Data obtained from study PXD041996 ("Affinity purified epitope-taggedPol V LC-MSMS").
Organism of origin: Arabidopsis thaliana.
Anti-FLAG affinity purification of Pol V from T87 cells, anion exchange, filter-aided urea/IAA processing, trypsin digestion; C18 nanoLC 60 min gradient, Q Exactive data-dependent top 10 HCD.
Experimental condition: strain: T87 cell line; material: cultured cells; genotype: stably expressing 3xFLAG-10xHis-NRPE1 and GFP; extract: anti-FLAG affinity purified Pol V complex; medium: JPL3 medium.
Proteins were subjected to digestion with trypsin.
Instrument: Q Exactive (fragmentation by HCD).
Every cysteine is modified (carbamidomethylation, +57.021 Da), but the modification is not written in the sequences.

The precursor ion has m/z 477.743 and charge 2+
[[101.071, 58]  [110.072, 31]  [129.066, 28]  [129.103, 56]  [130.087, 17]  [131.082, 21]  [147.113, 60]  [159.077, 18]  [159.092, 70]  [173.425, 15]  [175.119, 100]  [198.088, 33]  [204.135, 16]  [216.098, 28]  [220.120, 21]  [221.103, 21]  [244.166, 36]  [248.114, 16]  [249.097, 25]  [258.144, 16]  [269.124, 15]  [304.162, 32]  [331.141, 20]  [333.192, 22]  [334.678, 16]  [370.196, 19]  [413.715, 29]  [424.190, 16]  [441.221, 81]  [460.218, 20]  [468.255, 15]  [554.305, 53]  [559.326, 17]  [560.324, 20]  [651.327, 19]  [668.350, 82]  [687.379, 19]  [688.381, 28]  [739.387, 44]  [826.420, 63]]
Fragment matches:
175.12,y1
304.16,y2
441.22,y3
554.31,y4
668.35,y5
334.68,y5++
739.39,y6
370.20,y6++
826.42,y7
413.72,y7++
129.07,b2
216.10,b3
651.33,b7
424.19,y3-NH3
198.09,b3-H2O
269.12,b4-H2O
101.07,a2
131.08,internal-AS-CO
159.08,internal-AS
110.07,immonium H
Top hit: GASANLHER
ID confidence: near certain, 99%
Other candidates: none
Share of listed intensity explained: 60%
Cleavages seen: 7 of 8
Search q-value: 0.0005
Observed mass: 953.471 Da